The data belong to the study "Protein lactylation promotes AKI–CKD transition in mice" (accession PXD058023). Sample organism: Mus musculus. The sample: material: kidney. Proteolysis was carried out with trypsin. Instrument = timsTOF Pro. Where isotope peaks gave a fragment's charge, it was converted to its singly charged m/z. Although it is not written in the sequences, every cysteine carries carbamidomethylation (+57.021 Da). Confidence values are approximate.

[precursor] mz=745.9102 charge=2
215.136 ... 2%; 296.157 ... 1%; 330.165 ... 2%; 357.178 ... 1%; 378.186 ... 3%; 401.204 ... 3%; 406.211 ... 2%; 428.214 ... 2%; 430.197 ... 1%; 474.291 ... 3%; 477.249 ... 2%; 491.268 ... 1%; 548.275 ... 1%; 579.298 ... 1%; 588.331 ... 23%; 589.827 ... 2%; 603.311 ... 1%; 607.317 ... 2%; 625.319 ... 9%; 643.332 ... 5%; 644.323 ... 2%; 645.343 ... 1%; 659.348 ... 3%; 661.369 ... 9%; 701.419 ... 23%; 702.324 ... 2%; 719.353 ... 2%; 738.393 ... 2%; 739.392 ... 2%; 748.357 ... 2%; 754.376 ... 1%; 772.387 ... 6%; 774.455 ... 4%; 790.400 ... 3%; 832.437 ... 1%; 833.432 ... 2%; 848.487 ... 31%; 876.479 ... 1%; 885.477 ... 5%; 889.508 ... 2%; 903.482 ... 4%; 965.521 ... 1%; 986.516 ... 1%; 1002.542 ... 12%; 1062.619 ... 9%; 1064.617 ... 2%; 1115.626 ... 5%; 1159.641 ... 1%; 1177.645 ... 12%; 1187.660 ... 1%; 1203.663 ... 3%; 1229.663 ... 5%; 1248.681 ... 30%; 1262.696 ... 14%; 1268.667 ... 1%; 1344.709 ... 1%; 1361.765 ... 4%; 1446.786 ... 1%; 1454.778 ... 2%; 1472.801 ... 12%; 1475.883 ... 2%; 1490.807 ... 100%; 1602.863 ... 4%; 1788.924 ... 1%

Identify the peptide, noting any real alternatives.
EIADK(hib)FINEVVK (probable, 90%)

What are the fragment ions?
1490.81: precursor
848.49: y7
1248.68: y10
588.33: y5
701.42: y6
1177.65: y9
625.32: b5-H2O
1062.62: y8
772.39: b6-H2O
643.33: b5
885.48: b7-H2O
903.48: b7
1361.77: y11
474.29: y4
790.40: b6
401.20: internal-ADK(hib)
330.17: internal-DK(hib)
215.14: a2
548.28: internal-ADK(hib)F
1344.71: b11
1159.64: y9-H2O
296.16: b3-H2O
357.18: internal-INE